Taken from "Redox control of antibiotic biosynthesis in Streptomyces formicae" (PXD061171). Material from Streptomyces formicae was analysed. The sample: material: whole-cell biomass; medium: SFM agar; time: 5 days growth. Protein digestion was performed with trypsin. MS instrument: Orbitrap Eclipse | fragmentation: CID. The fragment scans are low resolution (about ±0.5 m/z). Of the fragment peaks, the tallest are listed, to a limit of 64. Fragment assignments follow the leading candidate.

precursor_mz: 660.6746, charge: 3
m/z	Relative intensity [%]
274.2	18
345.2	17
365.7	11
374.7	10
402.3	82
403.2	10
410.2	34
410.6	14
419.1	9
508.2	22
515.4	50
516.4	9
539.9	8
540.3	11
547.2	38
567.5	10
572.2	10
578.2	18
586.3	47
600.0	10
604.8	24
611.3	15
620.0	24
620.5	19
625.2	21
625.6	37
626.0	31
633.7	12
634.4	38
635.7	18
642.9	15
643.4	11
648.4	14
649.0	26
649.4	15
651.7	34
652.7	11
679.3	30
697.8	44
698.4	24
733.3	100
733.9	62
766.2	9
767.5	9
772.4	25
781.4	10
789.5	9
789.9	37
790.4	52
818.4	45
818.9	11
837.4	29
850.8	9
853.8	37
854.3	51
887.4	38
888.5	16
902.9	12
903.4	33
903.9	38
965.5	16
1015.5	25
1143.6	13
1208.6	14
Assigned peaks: y2+ +VR 274.2; y3+ +A 345.2; y4+ +G 402.3; y5+ +L 515.4; y6+ +A 586.3; y7+ +W 772.4; y8+ +D 887.4; y9+ +Q 1015.5; y9++ 508.2; y10+ +Q 1143.6; y10++ 572.2; y12++ +SA 651.7; b3+ +(+304.21)-DSA 578.2; b4+ +T 679.3; b5+ +S 766.2; b6+ +A 837.4; b7+ +Q 965.5; b8++ +Q 547.2; b9+ +D 1208.6; b9++ 604.8; b10++ +W 697.8; b11++ +A 733.3; b12++ +L 790.4; b13++ +G 818.4; b14++ +A 854.3; b15++ +V 903.9; y4+ M+1 403.2; y5+ M+1 516.4; y8+ M+1 888.5
Putative peptide: (+304.21)-DSATSAQQDWALGAVR
Probability: 0.99
Mods: a TMTpro tag on the N-terminus | Formula: C78[13C]7H135N23[15N]2O29 | Calculated monoisotopic mass: 1979.0033 Da | Precursor error: -0.7 ppm | Share of listed intensity explained: 58% | Backbone bonds with an ion: 13 of 15 | Protein match: Acyl-CoA dehydrogenase (KY5_7969, A0A291QN75) | Location: 532-547 | Species: Streptomyces formicae | Stretches of unproven order: D1-A3